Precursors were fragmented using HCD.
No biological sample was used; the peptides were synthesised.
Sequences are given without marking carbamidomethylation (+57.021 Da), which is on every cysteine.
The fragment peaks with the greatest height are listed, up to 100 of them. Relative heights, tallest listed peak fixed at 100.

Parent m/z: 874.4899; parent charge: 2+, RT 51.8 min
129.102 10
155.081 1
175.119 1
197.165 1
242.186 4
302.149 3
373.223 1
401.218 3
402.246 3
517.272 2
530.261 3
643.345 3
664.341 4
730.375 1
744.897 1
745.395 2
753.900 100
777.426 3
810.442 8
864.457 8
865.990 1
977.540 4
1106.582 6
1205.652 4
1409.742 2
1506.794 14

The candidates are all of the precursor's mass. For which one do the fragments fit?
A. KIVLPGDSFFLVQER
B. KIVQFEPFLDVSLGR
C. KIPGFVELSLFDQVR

C
The counts of b and y ions that match are 5 for A, 5 for B and 14 for C.

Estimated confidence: 0.99
Matched peaks: y(1) (175.119) | y(3) (402.246) | y(4) (517.272) | y(5) (664.341) | y(6) (777.426) | y(7) (864.457) | y(8) (977.540) | y(9) (1106.582) | y(10) (1205.652) | y(12) (1409.742) | y(13) (1506.794) | y(13)++ (753.900) | y(14)++ (810.442) | b(2) (242.186) | y(13)-H2O++ (744.897) | int(PG) (155.081) | int(PGF) (302.149) | int(PGFV) (401.218) | int(PGFVE) (530.261) | int(PGFVEL) (643.345) | y(13)-H2O++ iso1 (745.395)